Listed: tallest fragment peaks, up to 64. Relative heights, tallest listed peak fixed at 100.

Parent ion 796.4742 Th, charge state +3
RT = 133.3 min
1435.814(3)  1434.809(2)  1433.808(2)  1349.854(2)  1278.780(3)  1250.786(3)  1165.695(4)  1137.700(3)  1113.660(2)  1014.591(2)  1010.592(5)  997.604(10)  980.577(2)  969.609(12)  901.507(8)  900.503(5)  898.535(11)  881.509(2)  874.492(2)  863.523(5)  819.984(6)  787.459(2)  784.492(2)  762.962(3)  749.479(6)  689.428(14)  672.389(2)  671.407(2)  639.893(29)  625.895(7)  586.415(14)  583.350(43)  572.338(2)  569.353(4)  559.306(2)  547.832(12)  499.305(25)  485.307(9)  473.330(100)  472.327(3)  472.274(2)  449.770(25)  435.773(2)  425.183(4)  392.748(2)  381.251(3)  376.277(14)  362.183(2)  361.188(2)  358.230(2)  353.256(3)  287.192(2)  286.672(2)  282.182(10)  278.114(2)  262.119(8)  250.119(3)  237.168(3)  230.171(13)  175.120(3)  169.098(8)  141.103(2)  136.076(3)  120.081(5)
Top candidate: [TMT6plex]-RGEVINVPALVFNYLPK[TMT6plex]
Estimated confidence: fairly high
Modifications: a TMT 6/10/11-plex tag on the N-terminus and a TMT 6/10/11-plex tag on K17
Elemental formula: C107[13C]8H185N25[15N]2O27
Matched intensity: 87%
Cleavages seen: 14 of 16
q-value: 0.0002
Neutral mass: 2386.401 Da
Order not fixed by the main ion series: R1-E3
Explained peaks: 376.28 (y1), 473.33 (y2), 237.17 (y2^2), 586.42 (y3), 749.48 (y4), 863.52 (y5), 1010.59 (y6), 572.34 (b3), 286.67 (b3^2), 671.41 (b4), 784.49 (b5), 392.75 (b5^2), 898.54 (b6), 449.77 (b6^2), 997.60 (b7), 499.31 (b7^2), 547.83 (b8^2), 1165.70 (b9), 583.35 (b9^2), 1278.78 (b10), 639.89 (b10^2), 689.43 (b11^2), 762.96 (b12^2), 819.98 (b13^2), 901.51 (b14^2), 881.51 (b6-17), 980.58 (b7-17), 969.61 (a7), 1137.70 (a9), 1250.79 (a10), 141.10 (int(PA-28)), 169.10 (int(PA)), 250.12 (int(NY-28)), 262.12 (int(FN)), 278.11 (int(NY)), 282.18 (int(PAL)), 361.19 (int(VFN)), 381.25 (int(VPAL)), 425.18 (int(FNY)), 120.08 (Imm-F), 136.08 (Imm-Y), 230.17 (intact tag)

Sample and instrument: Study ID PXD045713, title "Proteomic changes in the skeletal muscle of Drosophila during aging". The sample comes from Drosophila melanogaster. The peptides result from digestion with trypsin. Instrument: Orbitrap Fusion, HCD.